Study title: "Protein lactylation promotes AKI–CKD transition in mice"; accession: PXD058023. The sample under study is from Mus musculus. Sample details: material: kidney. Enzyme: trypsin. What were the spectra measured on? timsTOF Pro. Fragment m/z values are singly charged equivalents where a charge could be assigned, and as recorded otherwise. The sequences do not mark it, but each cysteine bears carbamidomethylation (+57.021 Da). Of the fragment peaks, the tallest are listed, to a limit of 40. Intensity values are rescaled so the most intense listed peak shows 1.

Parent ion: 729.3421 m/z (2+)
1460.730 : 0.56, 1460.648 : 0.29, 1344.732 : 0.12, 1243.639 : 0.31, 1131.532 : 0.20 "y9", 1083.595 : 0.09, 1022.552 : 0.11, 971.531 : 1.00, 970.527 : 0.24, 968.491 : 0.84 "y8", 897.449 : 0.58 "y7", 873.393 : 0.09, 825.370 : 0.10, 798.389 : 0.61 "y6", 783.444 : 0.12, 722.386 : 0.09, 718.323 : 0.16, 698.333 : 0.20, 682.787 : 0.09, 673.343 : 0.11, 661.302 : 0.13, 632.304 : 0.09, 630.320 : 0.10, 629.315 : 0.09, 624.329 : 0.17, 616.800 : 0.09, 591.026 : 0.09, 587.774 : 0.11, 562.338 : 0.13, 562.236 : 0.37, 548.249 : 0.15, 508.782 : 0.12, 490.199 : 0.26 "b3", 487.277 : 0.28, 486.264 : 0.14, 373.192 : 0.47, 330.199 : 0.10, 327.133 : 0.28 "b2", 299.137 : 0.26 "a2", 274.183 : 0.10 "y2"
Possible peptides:
* YYYAVYDM[Oxidation]VVR (99%)
Modified residues: oxidation on M8 | Theoretical neutral mass: 1456.6697 Da | Precursor mass error: -0.0 ppm | Intensity explained: 33% | Bond coverage: 5 of 10 | Protein's organism: Mus musculus